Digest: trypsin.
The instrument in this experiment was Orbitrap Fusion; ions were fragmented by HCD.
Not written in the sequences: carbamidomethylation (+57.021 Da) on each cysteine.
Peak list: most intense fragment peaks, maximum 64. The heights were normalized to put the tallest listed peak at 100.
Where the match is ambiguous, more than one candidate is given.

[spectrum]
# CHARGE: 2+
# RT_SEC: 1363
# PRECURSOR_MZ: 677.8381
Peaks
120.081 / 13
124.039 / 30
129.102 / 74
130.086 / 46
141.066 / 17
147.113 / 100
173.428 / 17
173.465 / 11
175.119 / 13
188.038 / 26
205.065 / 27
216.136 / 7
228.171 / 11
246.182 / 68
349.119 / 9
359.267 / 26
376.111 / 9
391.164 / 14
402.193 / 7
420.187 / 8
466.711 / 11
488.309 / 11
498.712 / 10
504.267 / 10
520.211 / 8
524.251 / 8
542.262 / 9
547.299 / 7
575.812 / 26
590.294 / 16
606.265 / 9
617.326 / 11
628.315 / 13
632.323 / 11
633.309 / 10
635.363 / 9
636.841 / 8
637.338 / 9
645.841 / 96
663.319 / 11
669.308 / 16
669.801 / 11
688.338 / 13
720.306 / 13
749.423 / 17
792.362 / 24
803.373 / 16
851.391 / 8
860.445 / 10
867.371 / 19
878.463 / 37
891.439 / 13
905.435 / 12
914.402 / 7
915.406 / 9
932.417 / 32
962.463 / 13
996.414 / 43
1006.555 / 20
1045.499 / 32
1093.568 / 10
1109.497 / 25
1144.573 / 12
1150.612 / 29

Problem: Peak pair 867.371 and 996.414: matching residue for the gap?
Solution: A residue mass of 129.043, that of glutamate (E), matches the observed gap of 129.043.

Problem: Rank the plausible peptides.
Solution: GM[Oxidation]GSKENFELVK
Certainty: 0.99

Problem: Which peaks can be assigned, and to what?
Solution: 147.113 is y1 +K, 246.182 is y2 +V, 359.267 is y3 +L, 488.309 is y4 +E, 749.423 is y6 +NF, 878.463 is y7 +E, 1006.555 is y8 +K, 547.299 is y9 2+ +S, 1150.612 is y10 +G, 575.812 is y10 2+, 205.065 is b2 +GM[Oxidation], 349.119 is b4 +GS, 606.265 is b6 +KE, 720.306 is b7 +N, 867.371 is b8 +F, 996.414 is b9 +E, 498.712 is b9 2+, 1109.497 is b10 +L, 129.102 is y1-H2O, 130.086 is y1-NH3, 228.171 is y2-H2O, 860.445 is y7-H2O, 141.066 is b2-CH4SO, 542.262 is b6-CH4SO, 803.373 is b8-CH4SO, 932.417 is b9-CH4SO, 1045.499 is b10-CH4SO, 1144.573 is b11-CH4SO, 645.841 is p-CH4SO 2+, 216.136 is int(SK), 391.164 is int(ENF), 120.081 is immonium F

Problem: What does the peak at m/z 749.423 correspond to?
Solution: It is y6 at m/z 749.423: the last 6 residues (NFELVK), charge 1+.